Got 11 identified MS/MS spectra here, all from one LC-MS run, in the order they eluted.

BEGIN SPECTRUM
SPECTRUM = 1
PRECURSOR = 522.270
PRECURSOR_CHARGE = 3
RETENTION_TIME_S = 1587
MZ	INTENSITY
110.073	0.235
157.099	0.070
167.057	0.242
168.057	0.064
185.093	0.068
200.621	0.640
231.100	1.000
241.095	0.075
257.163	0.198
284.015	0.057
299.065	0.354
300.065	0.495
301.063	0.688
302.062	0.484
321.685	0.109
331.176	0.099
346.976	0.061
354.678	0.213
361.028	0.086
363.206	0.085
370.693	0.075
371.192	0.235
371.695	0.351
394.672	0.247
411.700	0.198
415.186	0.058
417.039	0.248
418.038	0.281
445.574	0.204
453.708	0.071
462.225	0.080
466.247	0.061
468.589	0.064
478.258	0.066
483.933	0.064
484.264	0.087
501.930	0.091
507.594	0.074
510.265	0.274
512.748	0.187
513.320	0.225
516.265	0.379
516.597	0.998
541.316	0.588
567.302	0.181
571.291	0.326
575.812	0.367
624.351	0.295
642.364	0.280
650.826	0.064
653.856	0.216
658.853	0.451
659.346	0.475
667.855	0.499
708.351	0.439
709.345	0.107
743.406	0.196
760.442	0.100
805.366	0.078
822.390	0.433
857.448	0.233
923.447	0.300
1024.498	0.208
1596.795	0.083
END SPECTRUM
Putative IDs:
1. SRSPITTNHRPSPD: 99%
Explained peaks: {"H immonium": 110.073, "int(SP-CO)": 157.099, "int(SP)": 185.093, "y2": 231.100, "b6²⁺": 321.685, "b3": 331.176, "y6²⁺": 354.678, "b7-H2O²⁺": 363.206, "y7²⁺": 411.700, "y4": 415.186, "y8-NH3²⁺": 453.708, "y8²⁺": 462.225, "int(HRPS)": 478.258, "y9²⁺": 512.748, "a5": 513.320, "precursor-H2O³⁺": 516.265, "precursor-NH3³⁺": 516.597, "b5": 541.316, "b10-NH3²⁺": 567.302, "y5": 571.291, "b10²⁺": 575.812, "b6-H2O": 624.351, "b6": 642.364, "b12-H2O²⁺": 658.853, "b12-NH3²⁺": 659.346, "b12²⁺": 667.855, "y6": 708.351, "b7": 743.406, "y7-NH3": 805.366, "y7": 822.390, "b8": 857.448, "y8": 923.447, "y9": 1024.498}

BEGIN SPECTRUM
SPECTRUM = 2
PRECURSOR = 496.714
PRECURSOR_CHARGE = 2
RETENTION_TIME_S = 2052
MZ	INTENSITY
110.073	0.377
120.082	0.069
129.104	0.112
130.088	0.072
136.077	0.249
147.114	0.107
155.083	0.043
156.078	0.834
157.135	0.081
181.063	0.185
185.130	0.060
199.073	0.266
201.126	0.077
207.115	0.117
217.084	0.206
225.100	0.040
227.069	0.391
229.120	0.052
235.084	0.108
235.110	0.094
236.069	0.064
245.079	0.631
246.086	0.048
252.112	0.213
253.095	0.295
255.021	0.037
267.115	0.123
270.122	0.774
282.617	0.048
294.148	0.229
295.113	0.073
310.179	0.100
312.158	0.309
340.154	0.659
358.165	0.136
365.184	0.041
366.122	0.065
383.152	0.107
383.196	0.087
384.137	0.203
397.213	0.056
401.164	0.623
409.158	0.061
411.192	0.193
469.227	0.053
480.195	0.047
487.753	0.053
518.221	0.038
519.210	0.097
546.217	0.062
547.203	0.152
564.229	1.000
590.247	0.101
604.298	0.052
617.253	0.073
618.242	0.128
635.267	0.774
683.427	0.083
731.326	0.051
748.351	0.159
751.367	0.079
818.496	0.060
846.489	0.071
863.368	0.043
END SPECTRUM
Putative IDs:
1. EDLAYMNH: 99%
Explained peaks: {"H immonium": 110.073, "Y immonium": 136.077, "y1": 156.078, "int(LA-CO)": 157.135, "int(LA)": 185.130, "int(DL-CO)": 201.126, "int(AY-CO)": 207.115, "a2": 217.084, "b2-H2O": 227.069, "int(DL)": 229.120, "int(AY)": 235.110, "b2": 245.079, "y2-H2O": 252.112, "y2-NH3": 253.095, "y2": 270.122, "y4²⁺": 282.617, "int(YM)": 295.113, "b3-H2O": 340.154, "b3": 358.165, "y3-H2O": 383.152, "y3-NH3": 384.137, "y3": 401.164, "int(YMN)": 409.158, "b4-H2O": 411.192, "int(AYMN)": 480.195, "y4-H2O": 546.217, "y4-NH3": 547.203, "y4": 564.229, "y5-NH3": 618.242, "y5": 635.267, "y6-NH3": 731.326, "y6": 748.351}

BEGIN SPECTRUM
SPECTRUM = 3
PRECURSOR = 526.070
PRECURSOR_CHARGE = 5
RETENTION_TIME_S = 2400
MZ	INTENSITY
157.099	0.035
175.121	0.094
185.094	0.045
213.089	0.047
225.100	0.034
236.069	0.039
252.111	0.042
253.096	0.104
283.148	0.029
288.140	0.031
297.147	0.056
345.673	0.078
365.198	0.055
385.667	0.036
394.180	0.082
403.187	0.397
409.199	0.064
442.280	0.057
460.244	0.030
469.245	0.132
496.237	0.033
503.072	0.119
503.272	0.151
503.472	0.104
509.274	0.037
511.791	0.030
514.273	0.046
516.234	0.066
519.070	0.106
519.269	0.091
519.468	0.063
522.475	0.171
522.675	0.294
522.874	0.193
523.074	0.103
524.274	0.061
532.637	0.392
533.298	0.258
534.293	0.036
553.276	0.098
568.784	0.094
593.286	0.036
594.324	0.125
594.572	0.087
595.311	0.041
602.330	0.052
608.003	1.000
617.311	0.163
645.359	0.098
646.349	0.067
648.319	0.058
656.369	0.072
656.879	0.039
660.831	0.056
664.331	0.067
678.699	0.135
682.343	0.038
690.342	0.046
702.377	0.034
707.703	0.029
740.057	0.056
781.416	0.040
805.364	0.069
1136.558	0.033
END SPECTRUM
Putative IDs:
1. N(deam)HRPSPDPEQRPLRSPLDNMIR: 90%
Explained peaks: {"int(PS-CO)": 157.099, "y1": 175.121, "int(PS)": 185.094, "int(PD)": 213.089, "a2": 225.100, "b2-NH3": 236.069, "b2": 253.096, "b5-H2O²⁺": 288.140, "b5²⁺": 297.147, "b6²⁺": 345.673, "b7-H2O²⁺": 394.180, "b7²⁺": 403.187, "b3": 409.199, "y21⁵⁺": 503.072, "y21⁵⁺ iso1": 503.272, "y21⁵⁺ iso2": 503.472, "b9²⁺": 516.234, "precursor-H2O⁵⁺": 522.475, "precursor-NH3⁵⁺": 522.675, "precursor-NH3⁵⁺ iso1": 522.874, "precursor-NH3⁵⁺ iso2": 523.074, "y13³⁺": 532.637, "y4": 533.298, "b5": 593.286, "y15³⁺": 608.003, "y16³⁺": 646.349, "y5": 648.319, "y11²⁺": 656.369, "y17³⁺": 678.699, "b6": 690.342, "y18³⁺": 707.703, "y19³⁺": 740.057, "b7": 805.364}
Probable second peptide in the scan: NHIMVSVSPPEEHAMPIGR (4+), giving b2 252.111, b3 365.198, y4 442.280, b4 496.237, b5 595.311, b6 682.343, y7 781.416, y10 1136.558

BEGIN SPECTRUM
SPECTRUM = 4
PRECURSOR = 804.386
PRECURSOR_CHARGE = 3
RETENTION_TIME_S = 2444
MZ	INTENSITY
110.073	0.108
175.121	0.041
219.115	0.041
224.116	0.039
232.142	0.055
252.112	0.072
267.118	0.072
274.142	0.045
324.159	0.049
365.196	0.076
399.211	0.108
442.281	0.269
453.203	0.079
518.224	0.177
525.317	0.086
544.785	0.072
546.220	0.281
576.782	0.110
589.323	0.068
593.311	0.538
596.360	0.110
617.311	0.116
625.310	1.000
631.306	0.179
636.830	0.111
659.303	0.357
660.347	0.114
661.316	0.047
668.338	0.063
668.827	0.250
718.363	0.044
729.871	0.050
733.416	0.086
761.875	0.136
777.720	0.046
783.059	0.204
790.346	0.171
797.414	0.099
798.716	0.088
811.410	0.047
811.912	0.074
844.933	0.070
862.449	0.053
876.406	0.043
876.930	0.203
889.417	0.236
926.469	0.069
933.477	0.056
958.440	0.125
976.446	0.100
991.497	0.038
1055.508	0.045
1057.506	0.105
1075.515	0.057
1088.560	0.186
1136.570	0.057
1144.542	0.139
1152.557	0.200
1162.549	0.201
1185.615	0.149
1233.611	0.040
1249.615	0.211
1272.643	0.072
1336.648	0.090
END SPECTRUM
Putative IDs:
1. YMNHIMVSVSPPEEHAM(ox)PIGR: 99%
Explained peaks: {"H immonium": 110.073, "y1": 175.121, "int(NH-CO)": 224.116, "y2": 232.142, "int(NH)": 252.112, "a2": 267.118, "int(SVS)": 274.142, "int(PPE)": 324.159, "int(NHI)": 365.196, "y7²⁺": 399.211, "y4": 442.281, "int(PPEE)": 453.203, "a4": 518.224, "y5-CH4SO": 525.317, "y10-CH4SO²⁺": 544.785, "b4": 546.220, "y10²⁺": 576.782, "y5": 589.323, "y11-CH4SO²⁺": 593.311, "y6-CH4SO": 596.360, "y11²⁺": 625.310, "a5": 631.306, "y12-CH4SO²⁺": 636.830, "b5": 659.303, "y6": 660.347, "y18³⁺": 668.338, "y12²⁺": 668.827, "y13²⁺": 718.363, "y7-CH4SO": 733.416, "y14²⁺": 761.875, "precursor-CH4SO³⁺": 783.059, "b6": 790.346, "y7": 797.414, "precursor-NH3³⁺": 798.716, "y15²⁺": 811.410, "y15²⁺ iso1": 811.912, "y16-CH4SO²⁺": 844.933, "b15²⁺": 876.406, "y16²⁺": 876.930, "b7": 889.417, "y8": 926.469, "y17²⁺": 933.477, "b8-H2O": 958.440, "b8": 976.446, "y9": 1055.508, "b9-H2O": 1057.506, "b9": 1075.515, "y10-CH4SO": 1088.560, "b10-H2O": 1144.542, "y10": 1152.557, "b10": 1162.549, "y11-CH4SO": 1185.615, "y11": 1249.615, "y12-CH4SO": 1272.643, "y12": 1336.648}

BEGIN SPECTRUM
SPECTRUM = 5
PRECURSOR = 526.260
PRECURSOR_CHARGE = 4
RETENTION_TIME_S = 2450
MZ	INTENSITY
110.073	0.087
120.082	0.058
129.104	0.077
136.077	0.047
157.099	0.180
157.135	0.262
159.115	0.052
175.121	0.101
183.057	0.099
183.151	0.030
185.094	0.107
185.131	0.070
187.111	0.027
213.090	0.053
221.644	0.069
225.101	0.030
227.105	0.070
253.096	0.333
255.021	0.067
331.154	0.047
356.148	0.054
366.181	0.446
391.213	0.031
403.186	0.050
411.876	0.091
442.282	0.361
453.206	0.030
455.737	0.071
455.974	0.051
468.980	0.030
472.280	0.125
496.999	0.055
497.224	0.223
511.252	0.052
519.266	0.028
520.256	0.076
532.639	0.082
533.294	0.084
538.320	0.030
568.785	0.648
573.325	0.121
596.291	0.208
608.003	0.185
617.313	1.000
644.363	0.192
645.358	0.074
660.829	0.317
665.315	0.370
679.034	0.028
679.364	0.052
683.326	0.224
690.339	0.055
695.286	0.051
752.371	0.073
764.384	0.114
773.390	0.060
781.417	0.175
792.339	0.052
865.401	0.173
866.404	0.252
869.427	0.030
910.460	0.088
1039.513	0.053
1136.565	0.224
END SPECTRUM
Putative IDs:
1. N(deam)HIMVSVSPPEEHAMPIGR: 99%
Explained peaks: {"H immonium": 110.073, "int(SP-CO)": 157.099, "int(VS-CO)": 159.115, "y1": 175.121, "int(SP)": 185.094, "int(VS)": 187.111, "y4²⁺": 221.644, "a2": 225.101, "int(PE)": 227.105, "b2": 253.096, "int(PEE)": 356.148, "b3": 366.181, "y7²⁺": 391.213, "y11³⁺": 411.876, "y4": 442.282, "int(PPEE)": 453.206, "y8²⁺": 455.737, "b4": 497.224, "y9-H2O²⁺": 511.252, "y9²⁺": 520.256, "y10²⁺": 568.785, "y5": 573.325, "b5": 596.291, "y11²⁺": 617.313, "y6": 644.363, "y12²⁺": 660.829, "b6-H2O": 665.315, "b6": 683.326, "int(PEEHAM)": 695.286, "b7-H2O": 764.384, "y7": 781.417, "b8": 869.427, "y8": 910.460, "y9": 1039.513, "y10": 1136.565}

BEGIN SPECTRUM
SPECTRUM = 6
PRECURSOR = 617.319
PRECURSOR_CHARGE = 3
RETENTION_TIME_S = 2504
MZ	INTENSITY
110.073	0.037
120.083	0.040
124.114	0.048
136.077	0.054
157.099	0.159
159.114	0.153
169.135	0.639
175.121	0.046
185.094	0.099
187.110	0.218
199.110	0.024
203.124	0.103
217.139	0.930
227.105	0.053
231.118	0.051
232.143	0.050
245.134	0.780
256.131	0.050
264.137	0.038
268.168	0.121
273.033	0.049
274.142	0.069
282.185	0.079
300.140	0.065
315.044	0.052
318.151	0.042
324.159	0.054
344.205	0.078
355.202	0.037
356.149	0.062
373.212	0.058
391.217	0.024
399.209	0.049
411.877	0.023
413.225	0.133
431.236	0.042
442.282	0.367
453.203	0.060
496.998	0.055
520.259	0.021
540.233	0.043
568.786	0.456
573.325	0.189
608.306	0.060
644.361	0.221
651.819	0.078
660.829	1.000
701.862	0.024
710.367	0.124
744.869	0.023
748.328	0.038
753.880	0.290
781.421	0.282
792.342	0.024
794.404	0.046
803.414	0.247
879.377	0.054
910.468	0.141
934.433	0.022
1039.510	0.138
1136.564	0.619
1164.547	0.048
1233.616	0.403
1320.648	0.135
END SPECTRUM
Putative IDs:
1. IMVSVSPPEEHAMPIGR: 99%
Explained peaks: {"H immonium": 110.073, "int(SP-CO)": 157.099, "int(VS-CO)": 159.114, "y1": 175.121, "int(SP)": 185.094, "int(VS)": 187.110, "int(PE-CO)": 199.110, "int(MV-CO)": 203.124, "a2": 217.139, "int(PE)": 227.105, "int(MV)": 231.118, "y2": 232.143, "b2": 245.134, "int(SVS-H2O)": 256.131, "int(PIG)": 268.168, "int(SVS)": 274.142, "int(AMP)": 300.140, "int(MVS)": 318.151, "int(PPE)": 324.159, "b3": 344.205, "int(PEE)": 356.149, "int(VSVS)": 373.212, "y7²⁺": 391.217, "int(MPIG)": 399.209, "b4-H2O": 413.225, "b4": 431.236, "y4": 442.282, "int(PPEE)": 453.203, "y9²⁺": 520.259, "y10²⁺": 568.786, "y5": 573.325, "y11-H2O²⁺": 608.306, "y6": 644.361, "y12-H2O²⁺": 651.819, "y12²⁺": 660.829, "y13²⁺": 710.367, "y14-H2O²⁺": 744.869, "y14²⁺": 753.880, "y7": 781.421, "y15-H2O²⁺": 794.404, "y15²⁺": 803.414, "y8": 910.468, "y9": 1039.510, "y10": 1136.564, "y11": 1233.616, "y12": 1320.648}

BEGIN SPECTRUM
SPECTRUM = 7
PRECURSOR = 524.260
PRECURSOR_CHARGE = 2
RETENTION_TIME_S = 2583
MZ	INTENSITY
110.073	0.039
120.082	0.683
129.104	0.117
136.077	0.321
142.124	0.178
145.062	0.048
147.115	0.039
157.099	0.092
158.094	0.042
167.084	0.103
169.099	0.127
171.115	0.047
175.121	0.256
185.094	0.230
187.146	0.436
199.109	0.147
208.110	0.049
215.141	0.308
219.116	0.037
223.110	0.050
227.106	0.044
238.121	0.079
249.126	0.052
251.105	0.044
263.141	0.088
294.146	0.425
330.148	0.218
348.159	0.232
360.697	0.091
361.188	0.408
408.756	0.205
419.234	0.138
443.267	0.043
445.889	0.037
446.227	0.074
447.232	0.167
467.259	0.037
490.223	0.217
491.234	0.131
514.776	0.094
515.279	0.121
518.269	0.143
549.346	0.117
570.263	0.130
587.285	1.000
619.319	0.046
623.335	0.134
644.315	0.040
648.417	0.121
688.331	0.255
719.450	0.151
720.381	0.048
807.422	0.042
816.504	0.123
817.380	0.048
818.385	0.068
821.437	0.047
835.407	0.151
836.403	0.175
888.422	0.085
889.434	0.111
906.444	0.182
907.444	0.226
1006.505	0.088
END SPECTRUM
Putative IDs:
1. (ac)-VAFTPEGER: 99%
Explained peaks: {"F immonium": 120.082, "y1-NH3": 158.094, "y1": 175.121, "y5²⁺": 294.146, "y3": 361.188, "y5-NH3": 570.263, "y5": 587.285, "y6": 688.331, "y7-NH3": 818.385, "y7": 835.407, "y8": 906.444}

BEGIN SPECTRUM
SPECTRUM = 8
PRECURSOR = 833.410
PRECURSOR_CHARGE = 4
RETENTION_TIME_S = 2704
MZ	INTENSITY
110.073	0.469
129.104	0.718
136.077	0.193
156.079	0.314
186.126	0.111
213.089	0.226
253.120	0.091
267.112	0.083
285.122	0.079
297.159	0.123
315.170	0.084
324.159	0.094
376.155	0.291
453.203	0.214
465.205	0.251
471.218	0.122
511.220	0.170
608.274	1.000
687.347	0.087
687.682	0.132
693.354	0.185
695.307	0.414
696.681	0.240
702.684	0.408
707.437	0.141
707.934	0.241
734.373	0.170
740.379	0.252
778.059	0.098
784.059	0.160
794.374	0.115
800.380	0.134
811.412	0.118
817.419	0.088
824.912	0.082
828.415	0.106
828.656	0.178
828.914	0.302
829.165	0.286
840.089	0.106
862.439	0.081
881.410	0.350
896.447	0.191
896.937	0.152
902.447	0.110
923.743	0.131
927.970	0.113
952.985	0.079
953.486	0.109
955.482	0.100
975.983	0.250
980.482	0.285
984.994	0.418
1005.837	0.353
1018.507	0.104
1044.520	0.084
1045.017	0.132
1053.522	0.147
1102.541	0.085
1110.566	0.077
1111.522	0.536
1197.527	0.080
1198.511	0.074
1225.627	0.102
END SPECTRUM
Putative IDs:
1. EGKPINLSHREDLAYMNHIMVSVSPPEEH via the M+1 peak: 85%
Explained peaks: {"H immonium": 110.073, "Y immonium": 136.077, "y1": 156.079, "int(GK)": 186.126, "y2-H2O": 267.112, "y2": 285.122, "b3-H2O": 297.159, "b3": 315.170, "int(PPE)": 324.159, "int(PPEE)": 453.203, "y4": 511.220, "y5": 608.274, "y6": 695.307, "b18³⁺": 702.684, "b19³⁺": 740.379, "b20³⁺": 784.059, "y7": 794.374, "precursor-H2O⁴⁺": 828.656, "precursor-NH3⁴⁺": 828.914, "precursor-NH3⁴⁺ iso1": 829.165, "y8": 881.410, "b16²⁺": 927.970, "b17-H2O²⁺": 975.983, "y9": 980.482, "b17²⁺": 984.994, "y26³⁺": 1005.837, "b18-H2O²⁺": 1044.520, "b18-NH3²⁺": 1045.017, "b18²⁺": 1053.522, "y10": 1111.522}

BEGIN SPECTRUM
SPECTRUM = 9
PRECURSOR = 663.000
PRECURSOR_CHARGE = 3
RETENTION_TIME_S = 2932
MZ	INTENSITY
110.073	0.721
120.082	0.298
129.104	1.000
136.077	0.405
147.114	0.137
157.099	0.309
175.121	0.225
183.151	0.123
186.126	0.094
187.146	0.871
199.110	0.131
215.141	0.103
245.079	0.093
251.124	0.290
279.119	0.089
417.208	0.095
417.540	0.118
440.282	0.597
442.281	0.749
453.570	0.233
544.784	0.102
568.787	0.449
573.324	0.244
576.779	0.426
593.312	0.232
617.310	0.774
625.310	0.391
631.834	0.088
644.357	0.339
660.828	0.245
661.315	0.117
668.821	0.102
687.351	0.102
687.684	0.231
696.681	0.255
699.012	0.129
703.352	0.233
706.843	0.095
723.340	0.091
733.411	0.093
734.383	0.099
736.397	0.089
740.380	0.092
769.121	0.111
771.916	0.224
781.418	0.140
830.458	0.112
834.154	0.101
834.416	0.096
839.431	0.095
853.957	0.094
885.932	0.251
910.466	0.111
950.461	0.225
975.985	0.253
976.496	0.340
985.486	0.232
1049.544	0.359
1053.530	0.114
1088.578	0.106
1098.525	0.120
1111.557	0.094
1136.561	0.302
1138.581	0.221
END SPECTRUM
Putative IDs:
1. HIMVSVSPPEEHAMPIGR: 90%
Explained peaks: {"H immonium": 110.073, "y1": 175.121, "y4": 442.281, "y10²⁺": 568.787, "y5": 573.324, "y11²⁺": 617.310, "y6": 644.357, "y12²⁺": 660.828, "b7-H2O": 736.397, "y7": 781.418, "y8": 910.466, "y10": 1136.561}

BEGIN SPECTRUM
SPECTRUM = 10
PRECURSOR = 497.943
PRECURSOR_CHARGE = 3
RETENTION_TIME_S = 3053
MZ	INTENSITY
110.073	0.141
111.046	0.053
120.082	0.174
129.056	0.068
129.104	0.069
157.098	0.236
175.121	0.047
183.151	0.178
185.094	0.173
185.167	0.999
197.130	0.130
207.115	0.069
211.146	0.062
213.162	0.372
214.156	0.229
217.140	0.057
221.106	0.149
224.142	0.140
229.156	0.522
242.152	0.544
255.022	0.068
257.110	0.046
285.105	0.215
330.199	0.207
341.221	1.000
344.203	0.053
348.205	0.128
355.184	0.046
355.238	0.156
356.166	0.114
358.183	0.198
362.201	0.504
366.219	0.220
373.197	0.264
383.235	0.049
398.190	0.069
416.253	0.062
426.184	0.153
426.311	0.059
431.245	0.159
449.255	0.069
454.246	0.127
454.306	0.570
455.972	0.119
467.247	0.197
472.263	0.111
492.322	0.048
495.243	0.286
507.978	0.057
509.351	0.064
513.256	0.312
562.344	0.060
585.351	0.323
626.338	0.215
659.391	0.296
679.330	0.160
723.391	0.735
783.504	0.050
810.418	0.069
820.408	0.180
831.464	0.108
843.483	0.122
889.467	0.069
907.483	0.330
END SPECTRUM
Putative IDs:
1. VIQLMPSPIM(ox)HPL: 99%
Explained peaks: {"H immonium": 110.073, "int(PS-CO)": 157.098, "int(PS)": 185.094, "a2": 185.167, "y2-H2O": 211.146, "b2": 213.162, "int(IQ-CO)": 214.156, "y2": 229.156, "int(IQ)": 242.152, "int(M(ox)H-CO)": 257.110, "int(M(ox)H)": 285.105, "y6-CH4SO²⁺": 330.199, "b3": 341.221, "y3-H2O": 348.205, "int(IQL)": 355.238, "int(PIM(ox))": 358.183, "y6²⁺": 362.201, "y3": 366.219, "int(QLM)": 373.197, "int(IM(ox)H)": 398.190, "a4": 426.311, "y4-CH4SO": 449.255, "y8²⁺": 454.246, "b4": 454.306, "y4-H2O": 495.243, "y4": 513.256, "y5-CH4SO": 562.344, "b5": 585.351, "y5": 626.338, "y6-CH4SO": 659.391, "int(PSPIM(ox)H)": 679.330, "y6": 723.391, "y7": 810.418, "y8-CH4SO": 843.483, "y8-H2O": 889.467, "y8": 907.483}

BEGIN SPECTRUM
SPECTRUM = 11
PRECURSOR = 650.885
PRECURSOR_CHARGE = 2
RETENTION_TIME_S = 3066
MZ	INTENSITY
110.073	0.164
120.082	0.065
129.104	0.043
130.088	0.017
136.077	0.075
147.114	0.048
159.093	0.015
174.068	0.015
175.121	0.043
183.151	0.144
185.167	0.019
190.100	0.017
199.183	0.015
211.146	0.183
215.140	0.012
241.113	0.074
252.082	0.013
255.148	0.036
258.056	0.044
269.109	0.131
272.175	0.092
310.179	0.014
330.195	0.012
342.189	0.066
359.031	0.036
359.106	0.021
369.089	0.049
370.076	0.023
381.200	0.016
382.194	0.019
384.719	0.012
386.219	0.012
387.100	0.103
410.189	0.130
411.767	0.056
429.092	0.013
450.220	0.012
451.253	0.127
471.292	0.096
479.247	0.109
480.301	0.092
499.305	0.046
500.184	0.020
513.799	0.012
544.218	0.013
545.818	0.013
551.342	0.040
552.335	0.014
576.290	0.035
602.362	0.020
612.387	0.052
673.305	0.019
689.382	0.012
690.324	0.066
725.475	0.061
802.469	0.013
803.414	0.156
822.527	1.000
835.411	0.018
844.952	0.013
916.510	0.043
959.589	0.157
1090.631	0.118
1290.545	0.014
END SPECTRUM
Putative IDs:
1. PIMHPLILNPR: 99%
Explained peaks: {"H immonium": 110.073, "y1": 175.121, "a2": 183.151, "b2": 211.146, "int(MH-CO)": 241.113, "y2-NH3": 255.148, "int(MH)": 269.109, "y2": 272.175, "b3": 342.189, "int(IMH)": 382.194, "y3": 386.219, "y7²⁺": 411.767, "a4": 451.253, "b4": 479.247, "y8²⁺": 480.301, "y4": 499.305, "y9²⁺": 545.818, "y10²⁺": 602.362, "y5": 612.387, "b6": 689.382, "y6": 725.475, "b7": 802.469, "y7": 822.527, "y8": 959.589, "y9": 1090.631}

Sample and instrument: The origin of the sample is Homo sapiens. Fragmentation = HCD.